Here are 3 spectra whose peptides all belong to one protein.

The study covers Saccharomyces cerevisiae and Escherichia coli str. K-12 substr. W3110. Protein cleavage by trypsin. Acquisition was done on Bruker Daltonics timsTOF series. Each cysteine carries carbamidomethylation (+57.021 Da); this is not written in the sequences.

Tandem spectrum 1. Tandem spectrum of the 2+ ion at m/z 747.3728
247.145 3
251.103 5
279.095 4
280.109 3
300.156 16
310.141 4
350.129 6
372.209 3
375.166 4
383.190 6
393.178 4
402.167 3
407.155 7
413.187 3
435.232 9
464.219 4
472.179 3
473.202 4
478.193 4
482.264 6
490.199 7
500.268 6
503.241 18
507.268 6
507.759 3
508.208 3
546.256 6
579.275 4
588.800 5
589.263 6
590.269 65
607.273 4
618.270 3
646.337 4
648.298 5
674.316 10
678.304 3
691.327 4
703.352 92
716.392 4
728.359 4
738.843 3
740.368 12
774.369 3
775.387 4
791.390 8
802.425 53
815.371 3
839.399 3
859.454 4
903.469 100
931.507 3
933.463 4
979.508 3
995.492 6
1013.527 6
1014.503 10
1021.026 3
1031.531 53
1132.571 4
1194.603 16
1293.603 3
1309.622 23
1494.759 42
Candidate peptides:
- AIDYQTVISCAPR (99%)
Assignments: {"300.156": "b3", "375.166": "int YQT-18", "393.178": "int YQT", "407.155": "int DYQ", "503.241": "y4", "507.268": "y9-18^2", "507.759": "y9-17^2", "508.208": "int DYQT", "588.800": "y10-18^2", "590.269": "y5", "674.316": "b6-18", "703.352": "y6", "774.369": "b7-17", "791.390": "b7", "802.425": "y7", "903.469": "y8", "1013.527": "y9-18", "1014.503": "y9-17", "1031.531": "y9", "1194.603": "y10", "1309.622": "y11"}

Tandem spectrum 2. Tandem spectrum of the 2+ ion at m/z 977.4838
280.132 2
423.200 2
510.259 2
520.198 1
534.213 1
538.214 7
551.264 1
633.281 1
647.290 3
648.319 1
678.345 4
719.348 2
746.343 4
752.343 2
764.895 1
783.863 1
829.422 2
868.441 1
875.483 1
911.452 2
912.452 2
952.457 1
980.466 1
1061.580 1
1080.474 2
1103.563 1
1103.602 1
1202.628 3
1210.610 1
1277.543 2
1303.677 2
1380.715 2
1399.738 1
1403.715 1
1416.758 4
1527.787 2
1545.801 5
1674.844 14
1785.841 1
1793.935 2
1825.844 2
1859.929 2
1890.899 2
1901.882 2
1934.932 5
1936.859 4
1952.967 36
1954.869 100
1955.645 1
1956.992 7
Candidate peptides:
- FFQQPALRDVTIEEFN (99%)
Assignments: {"280.132": "y2", "423.200": "b3", "520.198": "y4-18", "538.214": "y4", "551.264": "b4", "633.281": "y5-18", "648.319": "b5", "719.348": "b6", "752.343": "y6", "764.895": "b13-17^2", "911.452": "b15^2", "1103.563": "b9", "1202.628": "b10", "1303.677": "b11", "1399.738": "b12-17", "1403.715": "y12", "1416.758": "b12", "1527.787": "b13-18", "1545.801": "b13", "1674.844": "b14"}

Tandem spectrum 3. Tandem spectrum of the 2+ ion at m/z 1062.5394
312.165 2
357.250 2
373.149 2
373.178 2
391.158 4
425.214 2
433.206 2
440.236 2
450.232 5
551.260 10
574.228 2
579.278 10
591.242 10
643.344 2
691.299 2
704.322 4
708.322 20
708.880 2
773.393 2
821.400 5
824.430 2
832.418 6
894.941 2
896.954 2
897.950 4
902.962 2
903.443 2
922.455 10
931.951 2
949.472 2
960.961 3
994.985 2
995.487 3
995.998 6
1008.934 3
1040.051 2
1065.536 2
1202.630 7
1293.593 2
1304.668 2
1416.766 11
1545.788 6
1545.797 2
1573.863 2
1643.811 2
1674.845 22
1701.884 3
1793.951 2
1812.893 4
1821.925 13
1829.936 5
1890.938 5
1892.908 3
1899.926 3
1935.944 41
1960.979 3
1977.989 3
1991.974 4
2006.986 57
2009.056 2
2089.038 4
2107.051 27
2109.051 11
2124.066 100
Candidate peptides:
- FFQQPALRDVTIEEFNAV (99%)
Assignments: {"373.149": "int EFN-18", "391.158": "int EFN", "425.214": "int QQPA", "433.206": "y4-17", "450.232": "y4", "551.260": "b4", "579.278": "y5", "643.344": "b11-18^2", "691.299": "y6-17", "708.322": "y6", "708.880": "b12^2", "773.393": "b13^2", "821.400": "y7", "902.962": "b15-17^2", "922.455": "y8", "994.985": "b17-18^2", "995.487": "b17-17^2", "1202.630": "b10", "1416.766": "b12", "1545.797": "b13", "1674.845": "b14", "1701.884": "y15", "1812.893": "y16-17", "1821.925": "b15", "1829.936": "y16", "1935.944": "b16", "2006.986": "b17", "2124.066": "prec"}

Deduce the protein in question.
Galactokinase (galK, P0A6T4, Escherichia coli).

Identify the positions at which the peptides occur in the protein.
AIDYQTVISCAPR (47-59), FFQQPALRDVTIEEFN (236-251), FFQQPALRDVTIEEFNAV (236-253).

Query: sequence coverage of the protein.
Covered residues: 31/382 (8%).